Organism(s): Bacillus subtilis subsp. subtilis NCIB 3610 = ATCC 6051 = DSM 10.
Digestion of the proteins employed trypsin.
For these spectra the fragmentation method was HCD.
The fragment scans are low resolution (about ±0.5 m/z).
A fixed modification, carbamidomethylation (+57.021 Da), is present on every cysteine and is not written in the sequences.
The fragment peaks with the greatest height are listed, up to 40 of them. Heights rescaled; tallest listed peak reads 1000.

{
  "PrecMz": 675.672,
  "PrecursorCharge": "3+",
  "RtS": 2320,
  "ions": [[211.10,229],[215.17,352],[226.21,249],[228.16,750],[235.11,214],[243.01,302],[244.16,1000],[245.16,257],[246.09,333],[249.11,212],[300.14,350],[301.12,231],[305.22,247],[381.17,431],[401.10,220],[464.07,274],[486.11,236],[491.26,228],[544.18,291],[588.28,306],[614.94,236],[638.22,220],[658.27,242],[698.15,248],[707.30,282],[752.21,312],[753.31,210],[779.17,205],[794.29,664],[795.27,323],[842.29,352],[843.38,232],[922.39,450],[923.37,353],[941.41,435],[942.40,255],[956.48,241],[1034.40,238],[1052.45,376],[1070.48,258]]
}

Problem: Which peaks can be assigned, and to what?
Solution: 211.10 is b_2-NH3, 226.21 is y_2-H2O, 228.16 is b_2, 244.16 is y_2, 300.14 is b_5(2+), 381.17 is y_3, 544.18 is y_4, 638.22 is y_15(3+), 707.30 is y_5, 794.29 is y_6, 795.27 is y_6 13C, 842.29 is b_7, 843.38 is b_7 13C, 941.41 is y_7, 942.40 is y_7 13C, 956.48 is y_15(2+), 1070.48 is y_8

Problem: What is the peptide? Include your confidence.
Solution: INLEKDEIEFSYYHPK [0.99]

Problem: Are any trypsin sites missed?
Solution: Cleavage was missed after K5, for a total of 1.

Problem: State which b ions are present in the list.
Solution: b2, b5 and b7.

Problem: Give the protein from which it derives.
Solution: Uncharacterized protein YpmS (ypmS, P54179), residues 171 to 186.

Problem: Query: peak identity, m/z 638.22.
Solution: m/z 638.22 is y_15(3+): the last 15 residues (NLEKDEIEFSYYHPK), charge 3+.